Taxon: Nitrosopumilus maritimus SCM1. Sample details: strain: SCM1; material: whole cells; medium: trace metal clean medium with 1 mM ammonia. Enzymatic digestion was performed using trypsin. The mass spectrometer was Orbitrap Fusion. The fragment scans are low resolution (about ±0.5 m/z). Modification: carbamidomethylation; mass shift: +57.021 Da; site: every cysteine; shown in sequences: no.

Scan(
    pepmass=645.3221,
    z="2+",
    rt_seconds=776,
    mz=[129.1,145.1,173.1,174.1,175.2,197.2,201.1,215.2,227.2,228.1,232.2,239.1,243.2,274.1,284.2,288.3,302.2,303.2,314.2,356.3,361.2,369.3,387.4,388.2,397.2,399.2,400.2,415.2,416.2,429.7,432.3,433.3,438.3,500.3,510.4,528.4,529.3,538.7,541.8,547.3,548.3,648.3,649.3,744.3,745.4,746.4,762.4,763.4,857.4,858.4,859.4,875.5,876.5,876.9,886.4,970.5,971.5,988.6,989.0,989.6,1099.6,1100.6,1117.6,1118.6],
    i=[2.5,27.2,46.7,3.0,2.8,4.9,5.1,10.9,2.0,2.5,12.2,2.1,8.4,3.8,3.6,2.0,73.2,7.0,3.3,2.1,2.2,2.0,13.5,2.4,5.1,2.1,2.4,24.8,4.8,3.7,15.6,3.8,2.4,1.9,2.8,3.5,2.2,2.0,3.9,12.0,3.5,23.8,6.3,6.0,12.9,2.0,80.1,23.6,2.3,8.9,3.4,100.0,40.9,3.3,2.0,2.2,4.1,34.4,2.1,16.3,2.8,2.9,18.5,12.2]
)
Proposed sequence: TAEILNTDAEGR
Estimated confidence: 99%
PTMs: none
Explained intensity: 88%
Backbone bonds with an ion: 10 of 11
Protein: Probable cytosol aminopeptidase (pepA, A9A408)
Taxon: Nitrosopumilus maritimus
Stretches of unproven order: T1-A2
Matched peaks: 175.2 [y1+ +R]; 232.2 [y2+ +G]; 361.2 [y3+ +E]; 432.3 [y4+ +A]; 547.3 [y5+ +D]; 648.3 [y6+ +T]; 762.4 [y7+ +N]; 875.5 [y8+ +L]; 438.3 [y8++]; 988.6 [y9+ +I]; 1117.6 [y10+ +E]; 173.1 [b2+ +TA]; 302.2 [b3+ +E]; 415.2 [b4+ +I]; 528.4 [b5+ +L]; 858.4 [b8+ +NTD]; 215.2 [y2-NH3+]; 744.3 [y7-H2O+]; 745.4 [y7-NH3+]; 857.4 [y8-H2O+]; 970.5 [y9-H2O+]; 971.5 [y9-NH3+]; 1099.6 [y10-H2O+]; 1100.6 [y10-NH3+]; 284.2 [b3-H2O+]; 397.2 [b4-H2O+]; 510.4 [b5-H2O+]; 145.1 [a2+]; 274.1 [a3+]; 387.4 [a4+]; 500.3 [a5+]; 416.2 [b4+ 13C]; 433.3 [y4+ 13C]; 548.3 [y5+ 13C]; 649.3 [y6+ 13C]; 746.4 [y7-NH3+ 13C]; 763.4 [y7+ 13C]; 859.4 [b8+ 13C]; 876.5 [y8+ 13C]; 1118.6 [y10+ 13C]